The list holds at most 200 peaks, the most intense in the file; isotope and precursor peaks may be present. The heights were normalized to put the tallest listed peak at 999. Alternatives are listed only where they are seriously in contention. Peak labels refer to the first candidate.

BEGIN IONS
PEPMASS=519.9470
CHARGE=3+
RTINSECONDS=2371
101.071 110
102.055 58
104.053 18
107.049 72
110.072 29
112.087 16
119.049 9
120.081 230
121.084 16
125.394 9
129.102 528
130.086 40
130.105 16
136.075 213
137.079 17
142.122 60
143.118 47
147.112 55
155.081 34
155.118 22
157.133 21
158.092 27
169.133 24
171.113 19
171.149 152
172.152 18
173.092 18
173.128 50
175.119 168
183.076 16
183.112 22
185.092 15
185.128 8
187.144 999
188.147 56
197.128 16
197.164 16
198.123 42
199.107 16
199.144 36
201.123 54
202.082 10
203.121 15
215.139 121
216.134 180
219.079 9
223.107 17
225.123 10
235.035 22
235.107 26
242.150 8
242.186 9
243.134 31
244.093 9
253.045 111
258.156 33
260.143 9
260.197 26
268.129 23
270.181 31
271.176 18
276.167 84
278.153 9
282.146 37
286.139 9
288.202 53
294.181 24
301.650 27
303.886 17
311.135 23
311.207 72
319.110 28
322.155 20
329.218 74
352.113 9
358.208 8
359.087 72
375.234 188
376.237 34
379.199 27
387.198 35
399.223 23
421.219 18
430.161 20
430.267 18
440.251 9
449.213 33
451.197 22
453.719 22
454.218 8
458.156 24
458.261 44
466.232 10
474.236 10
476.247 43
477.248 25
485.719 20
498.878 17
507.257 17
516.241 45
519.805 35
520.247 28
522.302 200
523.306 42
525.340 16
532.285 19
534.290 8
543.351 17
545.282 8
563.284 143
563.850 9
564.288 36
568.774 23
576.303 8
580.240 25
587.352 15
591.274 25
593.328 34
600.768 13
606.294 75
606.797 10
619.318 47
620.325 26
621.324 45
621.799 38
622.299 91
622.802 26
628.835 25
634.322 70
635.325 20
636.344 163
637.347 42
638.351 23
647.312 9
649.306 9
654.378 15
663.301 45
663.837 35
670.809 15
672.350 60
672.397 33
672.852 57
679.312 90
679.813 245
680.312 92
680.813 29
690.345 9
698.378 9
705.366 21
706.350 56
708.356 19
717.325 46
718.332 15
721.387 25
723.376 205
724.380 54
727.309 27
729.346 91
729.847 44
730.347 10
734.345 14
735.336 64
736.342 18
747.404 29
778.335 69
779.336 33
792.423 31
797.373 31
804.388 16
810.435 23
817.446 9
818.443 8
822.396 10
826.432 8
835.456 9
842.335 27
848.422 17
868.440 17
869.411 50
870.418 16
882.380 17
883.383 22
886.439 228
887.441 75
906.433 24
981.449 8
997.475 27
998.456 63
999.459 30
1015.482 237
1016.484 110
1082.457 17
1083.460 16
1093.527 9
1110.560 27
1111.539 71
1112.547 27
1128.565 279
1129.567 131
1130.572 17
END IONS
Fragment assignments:
  175.12 y1
  288.20 y2
  375.23 y3
  522.30 y4
  636.34 y5
  723.38 y6
  886.44 y7
  1015.48 y8
  1128.57 y9
  628.84 y10(2+)
  672.35 y11(2+)
  215.14 b2
  430.27 b4
  543.35 b5
  672.40 b6
  835.46 b7
  158.09 y1-NH3
  271.18 y2-NH3
  358.21 y3-NH3
  619.32 y5-NH3
  705.37 y6-H2O
  706.35 y6-NH3
  869.41 y7-NH3
  997.48 y8-H2O
  998.46 y8-NH3
  1110.56 y9-H2O
  1111.54 y9-NH3
  663.84 y11-NH3(2+)
  197.13 b2-H2O
  525.34 b5-H2O
  654.38 b6-H2O
  817.45 b7-H2O
  187.14 a2
  173.13 internal IS-CO
  183.11 internal IS-H2O
  198.12 internal SK-H2O
  201.12 internal IS
  202.08 internal SN
  216.13 internal SK
  225.12 internal LE-H2O
  235.11 internal FS
  242.19 internal KL
  243.13 internal LE
  311.21 internal ISK-H2O
  329.22 internal ISK
  458.26 internal SKLE
  534.29 internal KLEY
  102.06 E immonium
  112.09 R-NH3 immonium
  120.08 F immonium
  136.08 Y immonium
  121.08 F immonium+i
  137.08 Y immonium+i
  188.15 a2+i
  376.24 y3+i
  523.31 y4+i
  620.33 y5-NH3+i
  637.35 y5+i
  638.35 y5+2i
  672.85 y11(2+)+i
  724.38 y6+i
  818.44 b7-H2O+i
  870.42 y7-NH3+i
  887.44 y7+i
  999.46 y8-NH3+i
  1016.48 y8+i
  1112.55 y9-NH3+i
  1129.57 y9+i
  1130.57 y9+2i
Possible sequences:
1. TISKLEYSNFSIR (confidence 99%)
Theoretical neutral mass: 1556.8199 Da; Share of listed intensity explained: 54%; Bonds covered: 11 of 12; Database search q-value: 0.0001; Protein match: Acylphosphatase-2 (ACYP2, P14621); Location: 86-98; Protein's organism: Homo sapiens; Residues the ladder does not order: T1-I2

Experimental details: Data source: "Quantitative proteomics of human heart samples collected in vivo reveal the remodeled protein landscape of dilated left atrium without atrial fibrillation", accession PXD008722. The sample was sourced from Homo sapiens. The protease here was trypsin. Instrument: Q Exactive; fragmentation: HCD.